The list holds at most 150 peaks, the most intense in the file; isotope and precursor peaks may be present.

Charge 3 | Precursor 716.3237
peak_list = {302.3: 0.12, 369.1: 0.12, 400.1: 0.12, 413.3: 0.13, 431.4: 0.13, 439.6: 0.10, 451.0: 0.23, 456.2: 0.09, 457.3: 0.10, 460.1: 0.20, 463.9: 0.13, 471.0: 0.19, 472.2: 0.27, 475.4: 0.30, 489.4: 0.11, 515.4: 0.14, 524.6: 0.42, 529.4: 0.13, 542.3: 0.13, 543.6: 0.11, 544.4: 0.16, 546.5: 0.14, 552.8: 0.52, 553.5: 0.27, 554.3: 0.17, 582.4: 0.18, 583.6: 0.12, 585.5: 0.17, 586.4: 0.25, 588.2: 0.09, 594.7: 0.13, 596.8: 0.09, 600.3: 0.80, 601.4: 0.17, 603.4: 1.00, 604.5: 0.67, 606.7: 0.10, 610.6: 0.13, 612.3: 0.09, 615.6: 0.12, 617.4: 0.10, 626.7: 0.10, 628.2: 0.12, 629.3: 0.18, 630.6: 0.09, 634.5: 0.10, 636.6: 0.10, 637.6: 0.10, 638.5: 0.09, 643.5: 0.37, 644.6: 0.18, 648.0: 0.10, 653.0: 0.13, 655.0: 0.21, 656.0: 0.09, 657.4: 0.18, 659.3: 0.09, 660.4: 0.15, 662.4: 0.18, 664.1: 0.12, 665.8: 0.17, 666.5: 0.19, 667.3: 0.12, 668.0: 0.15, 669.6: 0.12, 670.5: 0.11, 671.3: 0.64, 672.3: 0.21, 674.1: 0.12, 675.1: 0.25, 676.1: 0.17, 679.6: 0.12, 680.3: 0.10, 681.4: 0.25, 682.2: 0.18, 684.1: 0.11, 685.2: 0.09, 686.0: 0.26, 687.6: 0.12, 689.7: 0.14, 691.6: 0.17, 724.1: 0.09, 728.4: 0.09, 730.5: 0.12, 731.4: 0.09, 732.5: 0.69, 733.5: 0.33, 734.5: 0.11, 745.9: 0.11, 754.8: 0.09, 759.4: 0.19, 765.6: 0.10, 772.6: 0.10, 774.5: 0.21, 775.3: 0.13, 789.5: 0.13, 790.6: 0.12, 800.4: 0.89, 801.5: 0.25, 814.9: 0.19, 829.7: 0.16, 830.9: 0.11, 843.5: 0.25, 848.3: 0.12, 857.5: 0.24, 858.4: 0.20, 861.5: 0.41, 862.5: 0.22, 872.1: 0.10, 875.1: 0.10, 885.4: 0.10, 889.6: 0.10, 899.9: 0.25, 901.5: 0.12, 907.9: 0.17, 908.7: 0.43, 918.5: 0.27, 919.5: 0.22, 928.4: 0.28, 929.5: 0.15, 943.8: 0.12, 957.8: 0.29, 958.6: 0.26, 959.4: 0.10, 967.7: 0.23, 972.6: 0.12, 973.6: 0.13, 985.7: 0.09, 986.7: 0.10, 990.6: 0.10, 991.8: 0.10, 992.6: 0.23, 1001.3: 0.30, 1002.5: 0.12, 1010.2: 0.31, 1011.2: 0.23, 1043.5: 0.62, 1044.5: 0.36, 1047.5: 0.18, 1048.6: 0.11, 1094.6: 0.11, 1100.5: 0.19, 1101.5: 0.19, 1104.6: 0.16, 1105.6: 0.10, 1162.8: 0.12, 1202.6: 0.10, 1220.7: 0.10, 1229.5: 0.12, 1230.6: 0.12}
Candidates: unidentified
Neutral mass: 2145.949 Da

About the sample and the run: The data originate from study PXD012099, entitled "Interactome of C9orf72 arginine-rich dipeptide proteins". Organism of origin: Drosophila melanogaster. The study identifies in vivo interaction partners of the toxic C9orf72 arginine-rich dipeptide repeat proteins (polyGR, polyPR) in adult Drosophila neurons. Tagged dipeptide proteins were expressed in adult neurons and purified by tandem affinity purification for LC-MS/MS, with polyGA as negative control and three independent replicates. Conditions of this sample: material: brain (adult neurons); genotype: elavGS-driven polyPR (90-100 repeats) with GSTAP tag; treatment: bait: polyPR; extract: tandem affinity purification (GSTAP). The digesting enzyme was trypsin. The spectra come from LTQ Orbitrap Velos, and fragmentation was by CID. Expect fragment mass errors of up to 0.5 m/z.